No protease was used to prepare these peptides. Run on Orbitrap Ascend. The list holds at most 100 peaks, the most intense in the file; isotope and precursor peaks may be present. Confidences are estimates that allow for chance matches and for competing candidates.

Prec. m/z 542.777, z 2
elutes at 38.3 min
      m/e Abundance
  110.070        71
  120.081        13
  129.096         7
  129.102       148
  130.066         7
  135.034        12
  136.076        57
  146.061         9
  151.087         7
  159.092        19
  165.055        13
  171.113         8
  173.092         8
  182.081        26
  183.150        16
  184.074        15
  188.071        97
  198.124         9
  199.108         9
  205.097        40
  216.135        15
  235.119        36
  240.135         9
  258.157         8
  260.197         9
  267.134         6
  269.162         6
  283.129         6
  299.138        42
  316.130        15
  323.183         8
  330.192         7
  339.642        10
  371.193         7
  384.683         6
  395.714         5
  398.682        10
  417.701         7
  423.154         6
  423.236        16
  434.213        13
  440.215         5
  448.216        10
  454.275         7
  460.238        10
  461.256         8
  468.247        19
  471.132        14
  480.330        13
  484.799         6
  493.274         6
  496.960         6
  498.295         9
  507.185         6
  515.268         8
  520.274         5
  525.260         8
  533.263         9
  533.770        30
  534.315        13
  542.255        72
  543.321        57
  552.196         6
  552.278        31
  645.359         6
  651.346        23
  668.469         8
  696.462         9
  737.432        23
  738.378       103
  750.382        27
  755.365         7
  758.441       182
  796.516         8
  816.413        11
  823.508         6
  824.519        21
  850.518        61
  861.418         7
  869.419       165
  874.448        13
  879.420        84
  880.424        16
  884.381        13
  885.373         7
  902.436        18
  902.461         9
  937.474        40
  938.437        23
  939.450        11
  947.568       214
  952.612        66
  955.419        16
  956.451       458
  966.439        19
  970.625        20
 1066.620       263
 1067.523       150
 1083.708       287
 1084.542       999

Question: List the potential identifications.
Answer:
1) KSMSVERTF: 99%

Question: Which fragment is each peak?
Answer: Imm-F (120.081), b2-H2O (198.124), b2-NH3 (199.108), b2 (216.135), y2 (267.134), y3 (423.236), b8^2 (460.238), b5-H2O (515.268), p-H2O^2 (533.770), y4 (552.278), y5 (651.346), y6 (738.378), y7 (869.419), b8-NH3 (902.436), y8-H2O (938.437), y8 (956.451), p (1084.542)
Likely also present: HPLLRPPPSA [z=2] - b2 (235.119), y4 (371.193), y5 (468.247), y7 (737.432), y8 (850.518), y9 (947.568)